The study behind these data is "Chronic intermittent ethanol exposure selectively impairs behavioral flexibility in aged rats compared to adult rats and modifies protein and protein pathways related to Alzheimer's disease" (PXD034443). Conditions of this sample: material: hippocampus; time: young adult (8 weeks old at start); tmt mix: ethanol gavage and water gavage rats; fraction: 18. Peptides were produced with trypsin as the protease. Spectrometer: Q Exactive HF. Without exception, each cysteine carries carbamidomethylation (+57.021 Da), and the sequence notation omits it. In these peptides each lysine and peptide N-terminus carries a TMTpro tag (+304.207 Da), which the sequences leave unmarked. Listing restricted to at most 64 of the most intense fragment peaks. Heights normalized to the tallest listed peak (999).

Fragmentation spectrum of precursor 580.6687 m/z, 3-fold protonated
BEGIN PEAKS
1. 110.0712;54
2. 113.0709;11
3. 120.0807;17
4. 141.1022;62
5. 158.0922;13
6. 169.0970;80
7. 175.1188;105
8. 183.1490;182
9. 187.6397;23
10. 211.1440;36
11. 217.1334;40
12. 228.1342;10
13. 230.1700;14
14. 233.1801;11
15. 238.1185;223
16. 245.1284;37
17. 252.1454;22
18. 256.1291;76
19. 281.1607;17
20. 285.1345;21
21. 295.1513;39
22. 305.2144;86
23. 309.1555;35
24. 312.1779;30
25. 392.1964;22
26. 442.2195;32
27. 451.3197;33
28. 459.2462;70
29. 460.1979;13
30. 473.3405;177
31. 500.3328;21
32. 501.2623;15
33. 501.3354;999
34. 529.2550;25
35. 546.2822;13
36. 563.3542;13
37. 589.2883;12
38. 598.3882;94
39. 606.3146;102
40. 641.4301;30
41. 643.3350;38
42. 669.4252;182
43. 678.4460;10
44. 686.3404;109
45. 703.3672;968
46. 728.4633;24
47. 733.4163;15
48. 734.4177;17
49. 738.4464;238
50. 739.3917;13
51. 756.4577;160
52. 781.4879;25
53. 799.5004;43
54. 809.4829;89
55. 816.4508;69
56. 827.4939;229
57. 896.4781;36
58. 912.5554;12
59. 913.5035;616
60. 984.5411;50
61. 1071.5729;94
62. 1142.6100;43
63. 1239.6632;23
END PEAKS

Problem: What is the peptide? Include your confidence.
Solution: PVPASAPIPFFHR (confidence 99%)

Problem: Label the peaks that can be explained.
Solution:
* 175.12 = y1
* 312.18 = y2
* 459.25 = y3
* 606.31 = y4
* 703.37 = y5
* 816.45 = y6
* 913.50 = y7
* 984.54 = y8
* 1071.57 = y9
* 1142.61 = y10
* 1239.66 = y11
* 501.34 = b2
* 598.39 = b3
* 669.43 = b4
* 756.46 = b5
* 827.49 = b6
* 158.09 = y1-NH3
* 295.15 = y2-NH3
* 442.22 = y3-NH3
* 589.29 = y4-NH3
* 686.34 = y5-NH3
* 896.48 = y7-NH3
* 738.45 = b5-H2O
* 809.48 = b6-H2O
* 473.34 = a2
* 641.43 = a4
* 728.46 = a5
* 799.50 = a6
* 141.10 = int(PA-CO)
* 169.10 = int(PA)
* 183.15 = int(PI-CO)
* 211.14 = int(PI)
* 217.13 = int(PF-CO)
* 238.12 = int(PAS-H2O)
* 245.13 = int(PF)
* 256.13 = int(PAS)
* 285.13 = int(FH)
* 392.20 = int(PFF)
* 529.26 = int(PFFH)
* 739.39 = int(PIPFFH)
* 110.07 = imm(H)
* 120.08 = imm(F)
* 305.21 = tag ion

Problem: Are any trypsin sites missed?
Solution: None were missed.

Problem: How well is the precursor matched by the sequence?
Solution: The calculated m/z comes out at 580.6687, for an error of 0.0 ppm.

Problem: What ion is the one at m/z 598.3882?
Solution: What appears at m/z 598.3882 is b3, namely the first 3 residues (PVP), charge 1+.

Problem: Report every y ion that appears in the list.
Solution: y1, y2, y3, y4, y5, y6, y7, y8, y9, y10 and y11.